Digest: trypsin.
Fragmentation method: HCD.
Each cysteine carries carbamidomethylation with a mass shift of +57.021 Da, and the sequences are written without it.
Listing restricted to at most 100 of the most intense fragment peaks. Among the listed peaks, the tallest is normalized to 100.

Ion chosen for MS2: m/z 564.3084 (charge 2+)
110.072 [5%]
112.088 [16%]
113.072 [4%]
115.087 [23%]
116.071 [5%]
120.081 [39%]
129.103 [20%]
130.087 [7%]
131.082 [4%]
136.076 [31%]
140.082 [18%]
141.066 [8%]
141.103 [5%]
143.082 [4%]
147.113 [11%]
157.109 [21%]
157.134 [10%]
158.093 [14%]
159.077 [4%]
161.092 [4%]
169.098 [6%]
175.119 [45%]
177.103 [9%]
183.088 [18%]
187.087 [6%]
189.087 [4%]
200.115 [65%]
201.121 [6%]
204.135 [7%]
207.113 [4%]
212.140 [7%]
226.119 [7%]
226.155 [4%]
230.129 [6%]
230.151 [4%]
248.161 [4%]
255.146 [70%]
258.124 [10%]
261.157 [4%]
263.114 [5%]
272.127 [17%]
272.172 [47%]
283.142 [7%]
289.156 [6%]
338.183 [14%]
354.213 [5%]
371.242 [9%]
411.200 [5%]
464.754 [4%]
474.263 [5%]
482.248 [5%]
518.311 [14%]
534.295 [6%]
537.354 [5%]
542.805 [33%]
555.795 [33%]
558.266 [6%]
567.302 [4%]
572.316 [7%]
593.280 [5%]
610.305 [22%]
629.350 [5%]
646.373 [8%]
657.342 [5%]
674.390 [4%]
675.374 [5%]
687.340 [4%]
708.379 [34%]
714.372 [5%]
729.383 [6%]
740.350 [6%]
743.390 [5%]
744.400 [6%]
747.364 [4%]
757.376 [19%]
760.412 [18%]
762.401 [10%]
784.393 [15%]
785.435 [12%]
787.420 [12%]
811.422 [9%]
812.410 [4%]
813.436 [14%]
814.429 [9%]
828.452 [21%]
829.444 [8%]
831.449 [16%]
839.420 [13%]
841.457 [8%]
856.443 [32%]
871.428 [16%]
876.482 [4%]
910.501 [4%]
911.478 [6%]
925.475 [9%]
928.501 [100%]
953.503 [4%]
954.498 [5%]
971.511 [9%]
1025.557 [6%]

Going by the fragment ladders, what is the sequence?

Neutral precursor mass: 1126.602 Da, from m/z 564.3084 at charge 2+.

y ladder from the C-terminus, baseline water + proton = 19.018:
y1 175.119: +156.101 = R
y2 272.172: +97.053 = P
y3 371.242: +99.070 = V
y4 518.311: +147.069 = F
y5 646.373: +128.062 = Q
y6 760.412: +114.039 = N
y7 831.449: +71.037 = A
y8 928.501: +97.052 = P
From: last y ion; to: whole peptide (MH+); difference: 199.11 = possibly A + Q (order not shown)

With a proton (1.007) as the starting point, the b ladder from the N-terminus reads:
b? 200.115: +199.108 = possibly A + Q (order not shown)
b? 482.248: +282.133 = a stretch of undetermined residues
b? 610.305: +128.057 = Q
b? 757.376: +147.071 = F
b? 856.443: +99.067 = V
b? 953.503: +97.060 = P
Last b ion to whole peptide (MH+, less water): 156.10 = R

From these steps alone: <199.108>PANQFVPR.

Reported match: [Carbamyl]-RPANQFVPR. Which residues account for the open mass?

[Carbamyl]-R accounts for the 199.108 gap (calc. 199.107).
The whole peptide comes to 1126.600 Da, against 1126.602 measured.

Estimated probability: 99%
Marked peaks: 112.088 Imm-R-NH3, 120.081 Imm-F, 141.103 int(PA-CO), 157.109 y1-H2O, 158.093 y1-NH3, 169.098 int(PA), 175.119 y1, 200.115 b1, 255.146 y2-NH3, 272.172 y2, 283.142 int(PAN), 354.213 y3-NH3, 371.242 y3, 411.200 int(PANQ), 464.754 y8(2+), 482.248 b4, 518.311 y4, 555.795 prec-NH3(2+), 558.266 int(PANQF), 593.280 b5-NH3, 610.305 b5, 646.373 y5, 657.342 int(PANQFV), 729.383 a6, 740.350 b6-NH3, 743.390 y6-NH3, 757.376 b6, 760.412 y6, 814.429 y7-NH3, 828.452 a7, 831.449 y7, 839.420 b7-NH3, 856.443 b7, 911.478 y8-NH3, 928.501 y8, 953.503 b8